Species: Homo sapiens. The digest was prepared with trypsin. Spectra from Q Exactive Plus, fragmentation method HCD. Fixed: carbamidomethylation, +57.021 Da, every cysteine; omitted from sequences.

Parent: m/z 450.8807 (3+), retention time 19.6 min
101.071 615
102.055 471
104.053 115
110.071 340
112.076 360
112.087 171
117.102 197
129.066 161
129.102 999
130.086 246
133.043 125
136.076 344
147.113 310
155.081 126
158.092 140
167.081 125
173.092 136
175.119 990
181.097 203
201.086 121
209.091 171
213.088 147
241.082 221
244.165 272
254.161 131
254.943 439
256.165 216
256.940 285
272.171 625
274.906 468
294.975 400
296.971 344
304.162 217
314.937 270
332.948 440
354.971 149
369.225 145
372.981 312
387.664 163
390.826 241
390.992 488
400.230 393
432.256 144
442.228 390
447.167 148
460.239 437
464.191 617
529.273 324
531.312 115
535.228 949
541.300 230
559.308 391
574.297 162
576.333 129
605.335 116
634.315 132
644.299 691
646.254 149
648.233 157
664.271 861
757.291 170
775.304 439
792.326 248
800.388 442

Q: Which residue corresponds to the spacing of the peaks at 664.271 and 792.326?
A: The match is glutamine (Q): gap 128.055, residue mass 128.059.

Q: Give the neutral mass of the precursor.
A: 1349.620 Da, from (m/z − 1.00728) × 3.

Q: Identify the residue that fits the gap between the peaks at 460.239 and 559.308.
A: A difference of 99.069 is observed; it matches valine (V), residue mass 99.068.

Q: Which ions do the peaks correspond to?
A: immonium Q at 101.071; immonium E at 102.055; immonium R-NH3 at 112.087; immonium C(cam) at 133.043; y1-NH3 at 158.092; y1 at 175.119; y2 at 304.162; y6-H2O++ at 387.664; b4-H2O at 442.228; y3-NH3 at 447.167; b4 at 460.239; y3 at 464.191; a5 at 531.312; y4 at 535.228; b5-H2O at 541.300; b5 at 559.308; y5-H2O at 646.254; y5 at 664.271; y6-NH3 at 775.304; y6 at 792.326

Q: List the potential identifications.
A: KTETVQEACER (near certain)

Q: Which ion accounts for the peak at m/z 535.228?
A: That's y4 at m/z 535.228, in other words the last 4 residues (ACER), charge 1+.

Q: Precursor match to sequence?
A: The error is -3.1 ppm relative to the theoretical m/z of 450.8821.

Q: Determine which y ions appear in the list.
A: y1, y2, y3, y4, y5 and y6.